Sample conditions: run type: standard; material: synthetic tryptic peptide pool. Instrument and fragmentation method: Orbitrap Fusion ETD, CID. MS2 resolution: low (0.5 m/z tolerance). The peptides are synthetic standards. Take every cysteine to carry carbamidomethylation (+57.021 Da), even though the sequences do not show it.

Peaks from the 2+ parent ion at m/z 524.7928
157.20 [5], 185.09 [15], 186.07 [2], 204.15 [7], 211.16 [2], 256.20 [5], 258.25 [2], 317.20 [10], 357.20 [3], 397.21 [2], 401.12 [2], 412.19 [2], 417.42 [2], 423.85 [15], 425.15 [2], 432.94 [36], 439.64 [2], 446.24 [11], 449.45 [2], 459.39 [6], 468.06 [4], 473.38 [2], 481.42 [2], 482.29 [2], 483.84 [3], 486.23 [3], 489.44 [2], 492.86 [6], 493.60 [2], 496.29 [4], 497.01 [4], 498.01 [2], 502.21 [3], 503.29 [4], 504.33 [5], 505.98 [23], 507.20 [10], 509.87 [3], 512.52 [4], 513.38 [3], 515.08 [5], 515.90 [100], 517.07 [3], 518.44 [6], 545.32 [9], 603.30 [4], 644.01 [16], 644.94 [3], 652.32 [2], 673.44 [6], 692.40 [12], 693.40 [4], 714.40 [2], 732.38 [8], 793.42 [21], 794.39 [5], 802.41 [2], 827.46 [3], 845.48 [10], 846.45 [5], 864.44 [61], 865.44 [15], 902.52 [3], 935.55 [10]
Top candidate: LAATM[+15.9949]VELGK (0.99)
Modified residues: oxidation on M5 | Elemental formula: C45H81N11O15S | Precursor neutral mass: 1047.571 Da | Order not fixed by the main ion series: none
Assignments:
515.90,precursor-18^2+
864.44,y8
432.94,y8^2+
793.42,y7
865.44,y8 isotope
185.09,b2
423.85,y8-18^2+
692.40,y6
446.24,y4
317.20,y3
935.55,y9
845.48,b8
545.32,y5
732.38,b7
204.15,y2
256.20,b3
504.33,b5
794.39,y7 isotope
157.20,a2
603.30,b6
693.40,y6 isotope
827.46,b8-18
902.52,b9
357.20,b4
486.23,b5-18
714.40,b7-18
397.21,y7^2+